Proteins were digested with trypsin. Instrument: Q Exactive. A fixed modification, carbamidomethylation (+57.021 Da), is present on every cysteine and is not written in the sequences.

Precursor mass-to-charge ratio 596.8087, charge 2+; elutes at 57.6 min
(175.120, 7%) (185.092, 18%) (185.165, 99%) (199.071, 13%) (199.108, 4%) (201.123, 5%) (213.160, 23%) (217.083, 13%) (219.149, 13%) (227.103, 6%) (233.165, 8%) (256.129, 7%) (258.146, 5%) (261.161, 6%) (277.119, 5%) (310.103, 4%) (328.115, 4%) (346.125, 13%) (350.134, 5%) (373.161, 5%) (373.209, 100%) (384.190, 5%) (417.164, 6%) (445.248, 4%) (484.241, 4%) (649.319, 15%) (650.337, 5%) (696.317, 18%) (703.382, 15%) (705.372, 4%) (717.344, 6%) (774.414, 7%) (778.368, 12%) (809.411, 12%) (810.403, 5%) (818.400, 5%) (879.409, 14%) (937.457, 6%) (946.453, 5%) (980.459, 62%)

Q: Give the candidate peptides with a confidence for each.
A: VITTEFEPEK
Assignment confidence: very high

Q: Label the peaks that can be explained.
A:
y3	373.209
a2	185.165
y8	980.459
b2	213.160
y5	649.319
y7	879.409
y6	778.368
internal EP	227.103
y2-H2O	258.146
internal EF	277.119
y4-H2O	484.241
internal EP-CO	199.108

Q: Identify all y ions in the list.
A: y3, y5, y6, y7 and y8.

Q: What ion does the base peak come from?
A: The ion at m/z 373.209 is y3, corresponding to the last 3 residues (PEK), charge 1+.

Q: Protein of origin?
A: Thioredoxin domain-containing protein (THAPSDRAFT_14140, B8BVM3, Thalassiosira pseudonana), residues 367 to 376.